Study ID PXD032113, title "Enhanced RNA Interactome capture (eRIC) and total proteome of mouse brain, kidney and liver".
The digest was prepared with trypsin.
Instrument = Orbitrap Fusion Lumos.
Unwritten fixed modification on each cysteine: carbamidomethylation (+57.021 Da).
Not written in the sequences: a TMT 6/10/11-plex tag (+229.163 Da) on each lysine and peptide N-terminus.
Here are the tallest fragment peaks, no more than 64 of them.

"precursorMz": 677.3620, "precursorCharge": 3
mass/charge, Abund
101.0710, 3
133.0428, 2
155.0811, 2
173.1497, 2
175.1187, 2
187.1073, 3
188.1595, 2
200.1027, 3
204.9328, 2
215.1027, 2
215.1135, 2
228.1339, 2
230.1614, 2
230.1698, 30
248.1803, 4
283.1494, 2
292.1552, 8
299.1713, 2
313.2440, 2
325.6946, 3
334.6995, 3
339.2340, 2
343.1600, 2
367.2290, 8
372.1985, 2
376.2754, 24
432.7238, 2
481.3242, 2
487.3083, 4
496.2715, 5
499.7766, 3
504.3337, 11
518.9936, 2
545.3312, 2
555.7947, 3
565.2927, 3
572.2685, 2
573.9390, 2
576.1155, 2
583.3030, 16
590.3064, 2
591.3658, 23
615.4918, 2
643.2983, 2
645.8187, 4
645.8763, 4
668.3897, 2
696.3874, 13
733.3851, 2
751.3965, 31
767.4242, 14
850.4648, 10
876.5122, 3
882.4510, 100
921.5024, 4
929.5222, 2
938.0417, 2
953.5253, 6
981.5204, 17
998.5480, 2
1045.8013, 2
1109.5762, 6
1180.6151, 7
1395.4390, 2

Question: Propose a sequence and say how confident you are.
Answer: HESLADVQAVCSQK (confidence 99%)

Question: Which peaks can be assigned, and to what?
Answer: 101.07 is Imm-Q, 133.04 is Imm-C(cam), 187.11 is int. DV-CO, 200.10 is int. QA, 215.10 is int. DV, 228.13 is int. VQ, 230.17 is cleaved tag, 283.15 is b3-H2O^2, 292.16 is b3^2, 299.17 is int. VQA, 339.23 is a1, 343.16 is int. DVQ, 367.23 is b1, 376.28 is y1, 432.72 is b6-H2O^2, 487.31 is y2-NH3, 496.27 is b2, 504.33 is y2, 565.29 is b3-H2O, 583.30 is b3, 591.37 is y3, 668.39 is a4, 696.39 is b4, 733.39 is y4-H2O, 751.40 is y4, 767.42 is b5, 850.46 is y5, 882.45 is b6, 921.50 is y6, 953.53 is a7, 981.52 is b7, 1109.58 is b8, 1180.62 is b9

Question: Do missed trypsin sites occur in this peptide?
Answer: Zero missed sites.

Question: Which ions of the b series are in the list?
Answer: b1, b2, b3, b4, b5, b6, b7, b8 and b9.

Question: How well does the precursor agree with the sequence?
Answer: theoretical_mz=677.3629; error=-1.3 ppm.

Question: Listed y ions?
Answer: y1, y2, y3, y4, y5 and y6.